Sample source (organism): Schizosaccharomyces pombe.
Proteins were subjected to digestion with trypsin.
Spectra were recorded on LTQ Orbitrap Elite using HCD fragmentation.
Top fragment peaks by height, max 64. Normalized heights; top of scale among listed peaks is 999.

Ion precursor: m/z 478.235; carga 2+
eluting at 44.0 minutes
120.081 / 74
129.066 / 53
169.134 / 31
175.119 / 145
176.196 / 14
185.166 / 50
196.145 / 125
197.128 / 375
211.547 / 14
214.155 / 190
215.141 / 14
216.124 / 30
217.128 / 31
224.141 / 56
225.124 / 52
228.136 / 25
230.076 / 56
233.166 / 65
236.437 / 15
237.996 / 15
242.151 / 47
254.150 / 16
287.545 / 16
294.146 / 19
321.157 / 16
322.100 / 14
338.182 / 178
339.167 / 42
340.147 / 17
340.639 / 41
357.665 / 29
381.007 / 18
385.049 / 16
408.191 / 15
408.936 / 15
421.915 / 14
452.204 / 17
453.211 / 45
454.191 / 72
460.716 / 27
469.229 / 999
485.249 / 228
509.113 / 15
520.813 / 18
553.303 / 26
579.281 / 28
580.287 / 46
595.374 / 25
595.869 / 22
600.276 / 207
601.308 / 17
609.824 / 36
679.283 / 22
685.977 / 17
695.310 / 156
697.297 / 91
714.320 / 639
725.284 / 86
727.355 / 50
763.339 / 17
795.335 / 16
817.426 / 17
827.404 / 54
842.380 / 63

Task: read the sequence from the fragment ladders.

The precursor's neutral mass is 954.455 Da, given m/z 478.235 and charge 2+.

y series from the C-terminal end, starting value H2O + H+ (19.018):
y1 175.119: +156.101 = R
y2 338.182: +163.063 = Y
y3 485.249: +147.067 = F
y4 600.276: +115.027 = D
y5 714.320: +114.044 = N
y6 827.404: +113.084 = L/I
MH+ exceeds the last y ion by 128.06, corresponding to Q

The peptide that matches is QINDFYR, with a calculated mass of 954.456 Da. The steps do not tell L from I, so the letters chosen there are not shown by the ladders.

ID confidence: 0.99
Labelled peaks: precursor-H2O++ = 469.229, y5 = 714.320, y3 = 485.249, y4 = 600.276, a2 = 214.155, y2 = 338.182, y1 = 175.119, y5-NH3 = 697.297, F immonium = 120.081, b4-NH3 = 454.191, b2-H2O = 224.141, ND internal = 230.076, y6 = 827.404, b2-NH3 = 225.124, b2 = 242.151, b4-H2O = 453.211, b3-NH3 = 339.167, y5++ = 357.665, IN internal = 228.136, b6-H2O = 763.339, y2-NH3 = 321.157